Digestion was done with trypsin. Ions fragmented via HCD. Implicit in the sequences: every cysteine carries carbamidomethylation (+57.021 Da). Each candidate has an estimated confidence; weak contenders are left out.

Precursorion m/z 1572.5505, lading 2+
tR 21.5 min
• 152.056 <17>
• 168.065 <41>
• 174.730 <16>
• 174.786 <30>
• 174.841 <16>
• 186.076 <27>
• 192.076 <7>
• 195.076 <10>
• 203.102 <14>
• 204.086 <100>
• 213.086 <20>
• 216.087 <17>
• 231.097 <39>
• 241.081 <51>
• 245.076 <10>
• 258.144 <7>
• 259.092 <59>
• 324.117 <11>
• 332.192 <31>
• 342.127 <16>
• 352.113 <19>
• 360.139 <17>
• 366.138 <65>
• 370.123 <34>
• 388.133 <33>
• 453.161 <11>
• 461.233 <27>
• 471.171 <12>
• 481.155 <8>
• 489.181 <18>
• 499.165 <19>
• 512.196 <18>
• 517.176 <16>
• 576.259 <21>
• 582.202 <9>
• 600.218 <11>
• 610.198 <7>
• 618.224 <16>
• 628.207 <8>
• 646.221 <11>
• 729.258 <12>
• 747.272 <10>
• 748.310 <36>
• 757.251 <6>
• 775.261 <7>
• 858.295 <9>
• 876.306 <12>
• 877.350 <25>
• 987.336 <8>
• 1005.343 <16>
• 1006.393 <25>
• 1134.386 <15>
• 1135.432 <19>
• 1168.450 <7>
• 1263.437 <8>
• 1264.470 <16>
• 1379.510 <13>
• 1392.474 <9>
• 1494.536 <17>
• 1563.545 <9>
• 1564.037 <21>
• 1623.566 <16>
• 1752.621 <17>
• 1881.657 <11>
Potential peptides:
* TEEEEEEEEEEEEDDEEEEGDDEGQK	99%
Molecular formula: C120H174N28O71
Precursor mass error: -0.0 ppm
Explained intensity: 61%
Bond coverage: 21 of 25
Order not fixed by the main ion series: T1-E2, G20-D21, G24-K26
Peak labels:
• 152.056 <17> [n/a]
• 168.065 <41> [n/a]
• 174.730 <16> [n/a]
• 174.786 <30> [n/a]
• 174.841 <16> [n/a]
• 186.076 <27> [n/a]
• 192.076 <7> [n/a]
• 195.076 <10> [n/a]
• 203.102 <14> [a2]
• 204.086 <100> [n/a]
• 213.086 <20> [b2-H2O]
• 216.087 <17> [n/a]
• 231.097 <39> [b2]
• 241.081 <51> [int EE-H2O]
• 245.076 <10> [int ED]
• 258.144 <7> [y2-NH3]
• 259.092 <59> [int EE]
• 324.117 <11> [n/a]
• 332.192 <31> [y3]
• 342.127 <16> [b3-H2O]
• 352.113 <19> [n/a]
• 360.139 <17> [b3]
• 366.138 <65> [n/a]
• 370.123 <34> [int EEE-H2O]
• 388.133 <33> [int EEE]
• 453.161 <11> [n/a]
• 461.233 <27> [y4]
• 471.171 <12> [b4-H2O]
• 481.155 <8> [n/a]
• 489.181 <18> [b4]
• 499.165 <19> [n/a]
• 512.196 <18> [n/a]
• 517.176 <16> [int EEEE]
• 576.259 <21> [y5]
• 582.202 <9> [n/a]
• 600.218 <11> [b5-H2O]
• 610.198 <7> [n/a]
• 618.224 <16> [b5]
• 628.207 <8> [n/a]
• 646.221 <11> [n/a]
• 729.258 <12> [b6-H2O]
• 747.272 <10> [b6]
• 748.310 <36> [y7]
• 757.251 <6> [n/a]
• 775.261 <7> [n/a]
• 858.295 <9> [b7-H2O]
• 876.306 <12> [b7]
• 877.350 <25> [y8]
• 987.336 <8> [b8-H2O]
• 1005.343 <16> [b8]
• 1006.393 <25> [y9]
• 1134.386 <15> [b9]
• 1135.432 <19> [y10]
• 1168.450 <7> [n/a]
• 1263.437 <8> [b10]
• 1264.470 <16> [y11]
• 1379.510 <13> [y12]
• 1392.474 <9> [b11]
• 1494.536 <17> [y13]
• 1563.545 <9> [parent-H2O 2+]
• 1564.037 <21> [parent-NH3 2+]
• 1623.566 <16> [y14]
• 1752.621 <17> [y15]
• 1881.657 <11> [y16]